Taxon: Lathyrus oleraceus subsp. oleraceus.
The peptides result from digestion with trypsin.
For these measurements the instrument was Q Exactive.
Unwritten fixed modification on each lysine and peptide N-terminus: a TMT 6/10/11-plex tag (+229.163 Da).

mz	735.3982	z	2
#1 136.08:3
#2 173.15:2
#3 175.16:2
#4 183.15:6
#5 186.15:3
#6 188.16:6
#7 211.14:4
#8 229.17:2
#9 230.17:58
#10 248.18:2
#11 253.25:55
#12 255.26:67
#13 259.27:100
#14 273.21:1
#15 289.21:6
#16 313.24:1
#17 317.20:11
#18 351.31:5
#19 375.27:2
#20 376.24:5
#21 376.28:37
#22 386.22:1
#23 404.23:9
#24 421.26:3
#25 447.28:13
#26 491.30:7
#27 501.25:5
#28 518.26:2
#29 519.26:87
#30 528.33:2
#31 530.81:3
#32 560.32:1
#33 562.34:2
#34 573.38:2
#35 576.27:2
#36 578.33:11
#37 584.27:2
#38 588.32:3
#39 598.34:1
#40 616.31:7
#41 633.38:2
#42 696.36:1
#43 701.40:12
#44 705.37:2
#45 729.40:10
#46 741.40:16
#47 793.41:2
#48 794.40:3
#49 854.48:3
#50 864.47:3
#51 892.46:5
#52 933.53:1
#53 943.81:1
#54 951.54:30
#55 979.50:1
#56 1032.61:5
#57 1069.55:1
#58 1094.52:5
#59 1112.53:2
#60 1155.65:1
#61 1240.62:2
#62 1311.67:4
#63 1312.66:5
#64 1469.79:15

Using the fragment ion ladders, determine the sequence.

The precursor, m/z 735.3982 with charge state 2+, has neutral mass 1468.782 Da.

y ions, from the C-terminus, starting at water plus a proton (19.018):
y1 376.28: +357.26 = K(+229.16)
y2 491.30: +115.02 = a mass that would fit D
y3 578.33: +87.03 = S
y4 741.40: +163.07 = Y
y5 854.48: +113.08 = L/I
y6 951.54: +97.06 = P
From the final y ion to the whole peptide (MH+): 518.25 = a gap (could be C + W, after taking off the terminal +229.16, in either order)

Stepping through the b ions from the N-terminus, beginning from a proton (1.007):
b1 317.20: +316.19 = S with the terminal +229.16
b2 404.23: +87.03 = S
b3 519.26: +115.03 = D
b4 616.31: +97.05 = P
b5 729.40: +113.09 = L/I
b6 892.46: +163.06 = Y
b7 979.50: +87.04 = S
b8 1094.52: +115.02 = a mass that would fit D
Going from the last b ion to the whole peptide (MH+ minus water): 357.26 = K(+229.16)

That gives SSDPLYS(115.02 Da)K; these steps do not settle the rest. L = Leu or Ile.

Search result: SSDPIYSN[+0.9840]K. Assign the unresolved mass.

115.02: N[+0.9840], 115.027 by calculation
Peptide mass: 1468.782 Da (calculated).

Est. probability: 0.99
Peak labels: 136.08 imm Y, 230.17 whole tag, 289.21 a1, 317.20 b1, 376.24 a2, 376.28 y1, 386.22 b2-H2O, 404.23 b2, 491.30 y2, 501.25 b3-H2O, 519.26 b3, 560.32 y3-H2O, 576.27 PIYSN[+0.9840] internal, 578.33 y3, 588.32 a4, 616.31 b4, 701.40 a5, 729.40 b5, 741.40 y4, 854.48 y5, 864.47 a6, 892.46 b6, 933.53 y6-H2O, 951.54 y6, 979.50 b7, 1094.52 b8, 1469.79 precursor